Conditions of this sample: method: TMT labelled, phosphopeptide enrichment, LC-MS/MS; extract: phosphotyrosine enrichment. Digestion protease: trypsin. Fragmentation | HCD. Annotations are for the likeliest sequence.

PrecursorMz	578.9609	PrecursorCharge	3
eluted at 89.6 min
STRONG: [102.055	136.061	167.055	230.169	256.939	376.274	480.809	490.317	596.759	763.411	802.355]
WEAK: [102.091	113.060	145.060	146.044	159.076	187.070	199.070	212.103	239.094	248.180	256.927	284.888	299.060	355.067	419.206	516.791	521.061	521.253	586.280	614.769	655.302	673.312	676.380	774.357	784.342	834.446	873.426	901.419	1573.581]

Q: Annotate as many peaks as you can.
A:
  102.055 imm(E)
  230.169 intact tag
  376.274 y1
  490.317 y2
  586.280 b2
  655.302 b3-H2O
  673.312 b3
  676.380 y4
  763.411 y5
  774.357 a4
  784.342 b4-H2O
  802.355 b4
  834.446 y6
  873.426 a5
  901.419 b5

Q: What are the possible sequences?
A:
* (tmt)-Y(ph)LSEVASGENK(tmt) (secure, 99%)

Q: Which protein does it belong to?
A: 14-3-3 protein beta/alpha (Ywhab, Q9CQV8), residues 130 to 140.